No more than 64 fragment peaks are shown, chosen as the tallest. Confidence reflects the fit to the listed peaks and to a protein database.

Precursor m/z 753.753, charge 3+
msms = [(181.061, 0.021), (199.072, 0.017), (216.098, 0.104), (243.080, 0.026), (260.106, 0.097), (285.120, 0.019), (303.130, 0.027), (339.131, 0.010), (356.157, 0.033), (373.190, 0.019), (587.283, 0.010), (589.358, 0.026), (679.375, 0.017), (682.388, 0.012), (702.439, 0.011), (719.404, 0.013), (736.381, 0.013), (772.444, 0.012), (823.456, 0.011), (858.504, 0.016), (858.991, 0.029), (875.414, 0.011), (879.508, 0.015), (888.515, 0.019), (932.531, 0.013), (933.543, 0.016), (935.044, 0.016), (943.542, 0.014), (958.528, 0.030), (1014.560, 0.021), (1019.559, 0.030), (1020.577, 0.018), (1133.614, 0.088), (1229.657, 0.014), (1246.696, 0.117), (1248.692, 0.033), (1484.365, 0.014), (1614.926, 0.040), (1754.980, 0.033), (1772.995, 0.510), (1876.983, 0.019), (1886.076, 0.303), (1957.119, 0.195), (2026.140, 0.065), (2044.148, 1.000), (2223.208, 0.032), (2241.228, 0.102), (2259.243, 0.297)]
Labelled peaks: 772.444 -> y14++, 1614.926 -> y15, 1772.995 -> y17, 1886.076 -> y18, 943.542 -> y18++, 1957.119 -> y19, 2044.148 -> y20, 216.098 -> b2, 303.130 -> b3, 1014.560 -> y10-H2O, 1754.980 -> y17-H2O, 2026.140 -> y20-H2O, 199.072 -> b2-NH3, 285.120 -> b3-H2O, 356.157 -> b4-H2O, 2259.243 -> prec
Shortlist:
1. SQSALGTAIERLSSGLRINSAK	90%
Modified residues: none; Monoisotopic mass: 2258.2343 Da; Backbone bonds with an ion: 6 of 21; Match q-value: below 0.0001; Order not shown by the fragments: S1-Q2, G6-T7, I9-K22
Looks chimeric with: MQLNSTEISELIK (2+), giving 260.106 -> b2, 373.190 -> b3, 589.358 -> y5, 702.439 -> y6, 932.531 -> y8, 1019.559 -> y9

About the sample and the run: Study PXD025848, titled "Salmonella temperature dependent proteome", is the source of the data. Organism(s): Salmonella enterica subsp. enterica serovar Typhimurium str. 14028S. Recorded for this sample: strain: 14028s (NCTC 12023); genotype: wild type; material: whole cell lysate; treatment: growth temperature 20 °C; medium: LB medium. The digestion used trypsin. Which instrument? Q Exactive.